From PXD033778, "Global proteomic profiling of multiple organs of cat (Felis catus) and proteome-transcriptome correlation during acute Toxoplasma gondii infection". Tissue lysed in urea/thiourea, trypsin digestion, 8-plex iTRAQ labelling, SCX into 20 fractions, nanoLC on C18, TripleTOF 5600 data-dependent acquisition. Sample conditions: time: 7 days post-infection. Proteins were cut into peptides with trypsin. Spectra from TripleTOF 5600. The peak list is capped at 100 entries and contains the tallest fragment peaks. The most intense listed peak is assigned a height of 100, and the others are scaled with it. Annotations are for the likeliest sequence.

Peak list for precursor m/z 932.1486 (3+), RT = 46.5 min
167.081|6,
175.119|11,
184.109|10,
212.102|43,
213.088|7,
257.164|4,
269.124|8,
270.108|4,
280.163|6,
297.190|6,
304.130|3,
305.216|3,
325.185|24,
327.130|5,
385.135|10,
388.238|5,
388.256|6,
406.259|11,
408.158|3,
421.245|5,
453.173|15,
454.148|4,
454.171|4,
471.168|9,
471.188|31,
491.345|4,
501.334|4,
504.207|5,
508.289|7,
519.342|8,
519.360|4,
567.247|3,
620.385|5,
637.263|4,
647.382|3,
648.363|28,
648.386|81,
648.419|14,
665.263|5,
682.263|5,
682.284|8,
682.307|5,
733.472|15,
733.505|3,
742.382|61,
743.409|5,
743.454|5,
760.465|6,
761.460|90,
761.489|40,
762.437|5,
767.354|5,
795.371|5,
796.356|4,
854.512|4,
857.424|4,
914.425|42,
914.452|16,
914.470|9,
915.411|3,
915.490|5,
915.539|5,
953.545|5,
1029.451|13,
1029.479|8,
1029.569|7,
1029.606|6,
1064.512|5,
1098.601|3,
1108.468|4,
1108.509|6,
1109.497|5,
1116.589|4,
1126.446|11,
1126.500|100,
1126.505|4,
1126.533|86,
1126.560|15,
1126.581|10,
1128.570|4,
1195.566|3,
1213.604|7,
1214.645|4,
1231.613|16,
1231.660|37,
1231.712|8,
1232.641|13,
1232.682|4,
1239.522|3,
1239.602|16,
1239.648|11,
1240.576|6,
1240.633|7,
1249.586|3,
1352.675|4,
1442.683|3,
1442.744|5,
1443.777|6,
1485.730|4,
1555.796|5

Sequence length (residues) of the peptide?
It has 23 residues.

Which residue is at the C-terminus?
Arginine [R].

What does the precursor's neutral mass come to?
Neutral mass: 2793.424 Da; formula: (m/z − 1.00728) × 3.

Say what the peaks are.
- y1 +R, 175.119
- y4 +SFV, 508.289
- y6 +FS, 742.382
- y7 +D, 857.424
- y8 +G, 914.425
- y9 +D, 1029.451
- y10 +P, 1126.505
- y11 +I, 1239.602
- y12 +I, 1352.675
- b1 +(+304.21)-T, 406.259
- b2 +L, 519.342
- b3 +E, 648.386
- b4 +I, 761.460
- b6 +PG, 915.539
- b7 +N, 1029.606
- b9 +SD, 1231.660
- b11 +PN, 1442.744
- b12 +I, 1555.796
- y2-NH3, 257.164
- y10-H2O, 1108.509
- y10-NH3, 1109.497
- b2-H2O, 501.334
- b4-H2O, 743.454
- b8-H2O, 1098.601
- b9-NH3, 1214.645
- a2, 491.345
- a3, 620.385
- a4, 733.472
- internal-PGN, 269.124
- internal-PDG, 270.108
- internal-PNI, 325.185
- internal-DPN, 327.130
- internal-PDGD, 385.135

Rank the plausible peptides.
  (+304.21)-TLEIPGNSDPNIIPDGDFSSFVR - 99%

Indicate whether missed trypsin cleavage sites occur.
Zero missed sites.

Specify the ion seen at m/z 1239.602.
Peak at m/z 1239.602, assigned y11: the last 11 residues (IPDGDFSSFVR), charge 1+.